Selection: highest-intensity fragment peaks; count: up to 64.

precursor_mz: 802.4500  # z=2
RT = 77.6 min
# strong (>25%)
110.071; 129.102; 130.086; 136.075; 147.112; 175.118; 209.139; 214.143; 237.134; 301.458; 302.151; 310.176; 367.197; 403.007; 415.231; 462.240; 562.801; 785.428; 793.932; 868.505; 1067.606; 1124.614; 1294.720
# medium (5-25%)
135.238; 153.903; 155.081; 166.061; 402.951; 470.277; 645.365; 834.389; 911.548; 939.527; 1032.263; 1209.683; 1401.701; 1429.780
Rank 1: RGLQATQLAQGLGYK, 99%
Modifications: none; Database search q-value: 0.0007; Residues whose order the peaks leave open: R1-L8
Labelled peaks: y1 at 147.112; y1-H2O at 129.102; y3 at 367.197; prec-NH3²⁺ at 793.932; b10 at 1067.606; imm. Y at 136.075; y1-NH3 at 130.086; b11 at 1124.614; b13 at 1294.720; y2 at 310.176; b8 at 868.505; b9 at 939.527; b9²⁺ at 470.277; y14-H2O at 1429.780

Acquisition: Biological source: Sus scrofa domesticus. The sample was digested using trypsin. The measurements used Q Exactive HF as the mass spectrometer and HCD for fragmentation.